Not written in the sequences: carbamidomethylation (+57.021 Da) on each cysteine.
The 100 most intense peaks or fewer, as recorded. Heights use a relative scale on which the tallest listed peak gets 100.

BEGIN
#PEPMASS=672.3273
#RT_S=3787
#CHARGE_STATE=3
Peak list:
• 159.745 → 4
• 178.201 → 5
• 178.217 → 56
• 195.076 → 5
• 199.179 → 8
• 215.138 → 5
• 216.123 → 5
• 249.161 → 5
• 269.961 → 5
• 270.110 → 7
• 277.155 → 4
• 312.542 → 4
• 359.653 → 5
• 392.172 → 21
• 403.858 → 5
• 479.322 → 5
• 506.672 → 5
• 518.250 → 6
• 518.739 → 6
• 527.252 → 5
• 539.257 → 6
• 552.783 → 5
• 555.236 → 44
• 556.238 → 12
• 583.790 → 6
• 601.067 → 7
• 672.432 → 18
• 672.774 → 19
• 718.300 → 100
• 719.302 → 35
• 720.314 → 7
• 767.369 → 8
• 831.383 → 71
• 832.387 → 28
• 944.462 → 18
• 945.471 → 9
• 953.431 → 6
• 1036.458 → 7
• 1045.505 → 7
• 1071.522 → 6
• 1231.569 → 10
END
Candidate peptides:
  QQGK[+114.0429]EVGETLLYYGCR	90%
Modified residues: a diglycine remnant of ubiquitin on K4
Formula: C86H135N25O29S
Error: +1.1 ppm
Source protein: NADPH--cytochrome P450 reductase (POR, P16435)
Position in protein: 552-567
Species: Homo sapiens
Marked peaks: internal TL 215.138 | internal LY-CO 249.161 | internal LY 277.155 | y5++ 359.653 | y3 392.172 | b9-H2O++ 527.252 | b4-NH3 539.257 | y4 555.236 | y4 isotope 556.238 | b10-H2O++ 583.790 | y5 718.300 | y5 isotope 719.302 | b6-NH3 767.369 | y6 831.383 | y6 isotope 832.387 | y7 944.462 | y7 isotope 945.471 | b8-NH3 953.431 | y8 1045.505 | y10 1231.569

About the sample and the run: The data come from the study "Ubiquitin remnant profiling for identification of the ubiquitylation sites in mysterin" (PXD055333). In terms of species, the sample is from Homo sapiens. Conditions of this sample: strain: HEK293T; material: cells; extract: K-ε-GG ubiquitin remnant peptide enrichment. The protease here was trypsin. Spectra were acquired by HCD fragmentation; the instrument was Orbitrap Fusion Lumos.